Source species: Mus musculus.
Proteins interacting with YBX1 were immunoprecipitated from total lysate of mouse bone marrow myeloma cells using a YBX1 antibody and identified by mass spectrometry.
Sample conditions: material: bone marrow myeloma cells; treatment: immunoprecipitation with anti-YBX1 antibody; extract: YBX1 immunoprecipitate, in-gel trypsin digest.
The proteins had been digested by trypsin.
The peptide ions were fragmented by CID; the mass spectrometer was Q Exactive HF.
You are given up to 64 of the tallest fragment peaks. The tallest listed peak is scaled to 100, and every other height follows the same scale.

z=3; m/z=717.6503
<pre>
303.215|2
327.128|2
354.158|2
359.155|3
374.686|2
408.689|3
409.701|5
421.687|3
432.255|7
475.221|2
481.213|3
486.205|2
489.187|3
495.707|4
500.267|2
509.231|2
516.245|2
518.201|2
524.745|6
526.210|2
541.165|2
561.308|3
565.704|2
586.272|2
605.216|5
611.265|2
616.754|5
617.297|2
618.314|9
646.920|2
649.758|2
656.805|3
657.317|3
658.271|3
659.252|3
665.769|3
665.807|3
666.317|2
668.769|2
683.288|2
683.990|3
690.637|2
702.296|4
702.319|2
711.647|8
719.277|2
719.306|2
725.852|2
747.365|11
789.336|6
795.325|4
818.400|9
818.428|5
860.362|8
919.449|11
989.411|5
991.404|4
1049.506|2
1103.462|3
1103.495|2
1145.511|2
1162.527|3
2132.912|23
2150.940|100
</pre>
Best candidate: [+57.0215]-RMQNDSAENETAEGEEKR, possible or RM[+57.0215]QNDSAENETAEGEEKR, unlikely or RMQND[+57.0215]SAENETAEGEEKR, unlikely
Positional isomers that this scan does not fully resolve.
Measured neutral mass: 2149.929 Da
Annotation (first sequence):
303.215 y2+
432.255 y3+
561.308 y4+
618.314 y5+
747.365 y6+
818.400 y7+
409.701 y7++
919.449 y8+
524.745 y9++
1162.527 y10+
702.296 b5+
789.336 b6+
860.362 b7+
989.411 b8+
1103.462 b9+
616.754 b10++
516.245 y9-NH3++
1145.511 y10-NH3+
421.687 b7-H2O++
486.205 b8-H2O++
658.271 b11-H2O++
711.647 precursor-H2O+++
2150.940 precursor+
359.155 TAEG internal